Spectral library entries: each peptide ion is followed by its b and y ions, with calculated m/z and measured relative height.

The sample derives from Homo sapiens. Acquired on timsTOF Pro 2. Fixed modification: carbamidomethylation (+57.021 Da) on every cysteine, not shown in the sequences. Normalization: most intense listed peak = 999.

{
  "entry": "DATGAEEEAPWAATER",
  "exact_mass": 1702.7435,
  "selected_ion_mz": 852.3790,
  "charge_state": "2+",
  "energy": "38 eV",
  "peak_mz": [304.162,345.140,405.209,416.178,476.246,545.220,547.283,674.263,733.363,803.305,830.416,874.342,901.453,1030.495,1157.475,1159.538,1288.580,1299.549,1416.639],
  "h": [49,396,402,538,619,386,472,668,277,163,999,304,179,456,581,293,472,310,65],
  "ann": ["y(2)","b(4)","y(3)","b(5)","y(4)","b(6)","y(5)","b(7)","y(6)","b(8)","y(7)","b(9)","y(8)","y(9)","b(11)","y(10)","y(11)","b(13)","y(13)"]
}

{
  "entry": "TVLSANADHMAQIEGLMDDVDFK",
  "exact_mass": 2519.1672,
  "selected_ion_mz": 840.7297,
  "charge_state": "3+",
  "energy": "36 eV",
  "peak_mz": [294.181,314.207,472.277,520.242,620.293,623.304,641.305,676.835,738.330,741.356,769.867,826.409,869.371,909.442,982.455,1024.956,1039.476,1040.483,1060.475,1103.991,1111.520,1160.533,1168.519,1210.067,1239.579,1281.603,1352.663,1480.699],
  "h": [328,511,519,236,701,534,839,450,343,999,511,679,351,168,496,519,290,313,427,404,297,846,579,907,519,145,336,206],
  "ann": ["y(2)","b(3)","b(5)","y(9)++","b(12)++","y(5)","y(11)++","b(13)++","y(6)","b(14)++","b(15)++","b(16)++","y(7)","b(9)","y(8)","y(18)++","y(9)","b(10)","y(19)++","y(20)++","b(11)","y(21)++","y(10)","y(22)++","b(12)","y(11)","b(13)","y(13)"]
}

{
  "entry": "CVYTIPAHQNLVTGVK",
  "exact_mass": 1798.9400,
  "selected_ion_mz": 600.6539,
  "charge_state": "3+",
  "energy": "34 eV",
  "peak_mz": [260.106,404.250,498.285,503.319,533.804,582.330,616.403,689.396,730.446,770.928,777.890,858.504,995.563,1066.600,1163.653,1276.737],
  "h": [641,233,874,466,358,591,599,433,383,999,441,558,183,450,375,233],
  "ann": ["b(2)","y(4)","y(9)++","y(5)","y(10)++","y(11)++","y(6)","y(13)++","y(7)","y(14)++","b(14)++","y(8)","y(9)","y(10)","y(11)","y(12)"]
}

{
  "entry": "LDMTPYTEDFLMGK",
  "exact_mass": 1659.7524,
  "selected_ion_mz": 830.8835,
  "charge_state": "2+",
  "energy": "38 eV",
  "peak_mz": [204.134,229.118,335.175,360.159,448.259,461.206,940.444,1066.440,1200.561],
  "h": [926,999,781,509,436,200,91,454,654],
  "ann": ["y(2)","b(2)","y(3)","b(3)","y(4)","b(4)","y(8)","b(9)","y(10)"]
}

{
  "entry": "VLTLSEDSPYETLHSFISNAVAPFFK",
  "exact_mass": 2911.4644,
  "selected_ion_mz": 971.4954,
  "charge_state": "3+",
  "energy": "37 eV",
  "peak_mz": [294.181,314.207,427.292,490.764,514.324,538.302,609.340,643.366,708.408,732.885,758.393,839.951,845.425,893.488,904.473,910.441,980.520,1034.531,1078.047,1103.039,1135.560,1152.573,1200.081,1236.618,1243.597,1300.139,1350.663],
  "h": [765,712,489,882,924,553,723,606,489,893,786,999,436,106,924,446,298,829,425,839,457,744,670,659,446,872,574],
  "ann": ["y(2)","b(3)","b(4)","y(9)++","b(5)","y(4)","y(5)","b(6)","y(6)","y(13)++","b(7)","y(15)++","b(8)","y(8)","y(16)++","b(16)++","y(9)","y(18)++","y(19)++","b(20)++","y(20)++","b(21)++","y(21)++","b(23)++","y(22)++","y(23)++","y(24)++"]
}

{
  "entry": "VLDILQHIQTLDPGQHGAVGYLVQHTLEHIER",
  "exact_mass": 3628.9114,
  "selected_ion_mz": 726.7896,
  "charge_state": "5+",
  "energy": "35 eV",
  "peak_mz": [328.187,796.431,897.479,911.484,980.013,1034.538,1162.596,1374.749],
  "h": [758,562,310,368,999,299,436,126],
  "ann": ["b(3)","y(6)","y(7)","y(16)++","y(17)++","y(8)","y(9)","y(11)"]
}

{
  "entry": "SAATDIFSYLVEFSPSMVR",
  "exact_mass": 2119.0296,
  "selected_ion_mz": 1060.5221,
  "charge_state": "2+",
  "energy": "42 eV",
  "peak_mz": [446.188,559.272,589.313,676.345,706.341,793.373,823.413,952.456,956.436,1051.524,1069.520,1164.608,1168.589,1297.631,1327.672,1414.703,1531.731],
  "h": [720,808,323,382,588,441,896,823,588,294,779,705,309,764,999,852,735],
  "ann": ["b(5)","b(6)","y(5)","y(6)","b(7)","b(8)","y(7)","y(8)","b(9)","y(9)","b(10)","y(10)","b(11)","b(12)","y(11)","y(12)","b(14)"]
}

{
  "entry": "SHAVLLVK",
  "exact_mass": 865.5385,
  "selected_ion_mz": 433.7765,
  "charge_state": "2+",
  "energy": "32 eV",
  "peak_mz": [225.098,296.135,395.204,508.288,621.372],
  "h": [999,983,749,359,273],
  "ann": ["b(2)","b(3)","b(4)","b(5)","b(6)"]
}

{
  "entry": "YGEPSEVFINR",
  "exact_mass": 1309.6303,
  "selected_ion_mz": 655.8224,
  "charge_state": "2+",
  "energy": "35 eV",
  "peak_mz": [221.092,289.162,350.135,402.246,534.219,549.314,648.383,663.262,762.330,777.425,864.457,909.399,961.510,1090.553,1136.526,1147.574],
  "h": [193,215,213,250,77,349,554,43,91,298,457,106,999,67,100,108],
  "ann": ["b(2)","y(2)","b(3)","y(3)","b(5)","y(4)","y(5)","b(6)","b(7)","y(6)","y(7)","b(8)","y(8)","y(9)","b(10)","y(10)"]
}